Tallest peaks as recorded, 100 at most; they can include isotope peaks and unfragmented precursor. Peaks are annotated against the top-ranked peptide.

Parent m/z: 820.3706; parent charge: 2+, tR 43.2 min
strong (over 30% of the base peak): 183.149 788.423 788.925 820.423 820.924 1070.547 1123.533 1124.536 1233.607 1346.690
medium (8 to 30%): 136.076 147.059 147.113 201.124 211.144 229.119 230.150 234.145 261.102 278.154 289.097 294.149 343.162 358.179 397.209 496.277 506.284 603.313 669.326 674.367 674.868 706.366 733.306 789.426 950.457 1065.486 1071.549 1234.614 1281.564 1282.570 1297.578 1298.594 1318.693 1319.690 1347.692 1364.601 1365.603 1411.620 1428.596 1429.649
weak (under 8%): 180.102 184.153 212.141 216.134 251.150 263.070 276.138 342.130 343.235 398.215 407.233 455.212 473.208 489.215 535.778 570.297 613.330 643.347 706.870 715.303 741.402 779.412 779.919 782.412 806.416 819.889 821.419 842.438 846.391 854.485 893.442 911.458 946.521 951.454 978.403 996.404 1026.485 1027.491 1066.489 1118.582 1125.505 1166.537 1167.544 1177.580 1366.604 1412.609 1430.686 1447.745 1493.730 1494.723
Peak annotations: 136.08 [Imm-Y] | 147.11 [y1+] | 201.12 [a2+] | 229.12 [b2+] | 278.15 [y2+] | 342.13 [internal-PDE] | 343.16 [b3+] | 455.21 [internal-PDEL] | 669.33 [y5+] | 733.31 [internal-PDELYD] | 782.41 [y6+] | 893.44 [y7-H2O+] | 911.46 [y7+] | 1026.49 [y8+] | 1027.49 [y8+ 13C] | 1123.53 [y9+] | 1124.54 [y9+ 13C] | 1297.58 [y10+] | 1411.62 [y11+]
First choice: VENC[Propionamide]PDELYDIMK - 90%
Modified residues: propionamide on C4
Chemical formula: C70H110N16O25S2
Precursor error: -0.2 ppm
Matched intensity: 21%
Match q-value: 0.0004
Protein: Tyrosine-protein kinase Lyn (LYN, P07948)
Protein positions: 465-477
Taxon: Homo sapiens
Order not shown by the fragments: V1-E2, Y9-I11

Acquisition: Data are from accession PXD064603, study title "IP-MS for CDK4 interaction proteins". Sample: Homo sapiens. Sample details: strain: HEK-293T; material: cells; genotype: Flag-CDK4 overexpression; treatment: anti-Flag immunoprecipitation; time: 48 h after transfection; extract: Flag M2-agarose pull-down, SDS-PAGE. The protease here was trypsin. Instrument = Orbitrap Fusion Lumos; fragmentation = HCD.